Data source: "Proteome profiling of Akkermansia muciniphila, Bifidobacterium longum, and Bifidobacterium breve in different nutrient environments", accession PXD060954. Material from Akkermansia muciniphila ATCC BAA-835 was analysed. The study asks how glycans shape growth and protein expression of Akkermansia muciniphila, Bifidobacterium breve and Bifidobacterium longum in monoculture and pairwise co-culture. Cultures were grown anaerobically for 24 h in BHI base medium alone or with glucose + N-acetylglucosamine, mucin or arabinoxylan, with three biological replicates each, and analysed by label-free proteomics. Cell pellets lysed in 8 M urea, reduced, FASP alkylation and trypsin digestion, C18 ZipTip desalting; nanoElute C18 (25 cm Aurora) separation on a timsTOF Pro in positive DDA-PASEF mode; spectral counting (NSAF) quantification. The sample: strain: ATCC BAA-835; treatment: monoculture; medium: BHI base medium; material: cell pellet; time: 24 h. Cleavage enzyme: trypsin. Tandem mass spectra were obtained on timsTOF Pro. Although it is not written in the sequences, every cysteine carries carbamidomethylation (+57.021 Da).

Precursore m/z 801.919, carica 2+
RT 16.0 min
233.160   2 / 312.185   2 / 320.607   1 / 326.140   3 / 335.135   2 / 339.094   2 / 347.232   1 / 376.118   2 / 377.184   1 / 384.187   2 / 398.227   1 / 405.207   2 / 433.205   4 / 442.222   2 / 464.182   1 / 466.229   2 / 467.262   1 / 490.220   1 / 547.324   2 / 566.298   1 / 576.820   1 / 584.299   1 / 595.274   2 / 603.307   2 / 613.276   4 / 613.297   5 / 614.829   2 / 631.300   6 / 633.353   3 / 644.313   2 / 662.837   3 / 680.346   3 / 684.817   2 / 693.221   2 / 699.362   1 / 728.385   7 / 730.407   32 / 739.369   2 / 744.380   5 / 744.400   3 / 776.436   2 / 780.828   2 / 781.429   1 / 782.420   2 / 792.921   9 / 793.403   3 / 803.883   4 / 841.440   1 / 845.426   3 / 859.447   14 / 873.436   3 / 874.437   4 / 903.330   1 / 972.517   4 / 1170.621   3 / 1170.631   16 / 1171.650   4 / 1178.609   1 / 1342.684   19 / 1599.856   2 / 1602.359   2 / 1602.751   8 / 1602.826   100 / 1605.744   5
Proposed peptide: FIN(+0.98)GPTLEPGGTATVK
Match probability: 95%
PTMs: deamidation on N3 | Share of listed intensity explained: 69% | From protein: Alpha-1,3-galactosidase B (glaB, B2UNU8) | Stretches of unproven order: N3-G4, P5-T6, G10-A13, T14-K16
Marked peaks:
| m/z | ion |
|---|---|
| 1602.826 | parent |
| 730.407 | y8 |
| 1342.684 | y14 |
| 1170.631 | y12 |
| 859.447 | y9 |
| 792.921 | parent-H2O++ |
| 728.385 | y15++ |
| 631.300 | b6 |
| 613.297 | b6-H2O |
| 433.205 | b4 |
| 662.837 | y14-H2O++ |
| 744.400 | b7 |
| 793.403 | parent-NH3++ |
| 633.353 | y7 |
| 873.436 | b8 |
| 384.187 | int. PGGTA |
| 603.307 | a6 |
| 576.820 | y12-H2O++ |
| 841.440 | y9-H2O |
| 347.232 | y3 |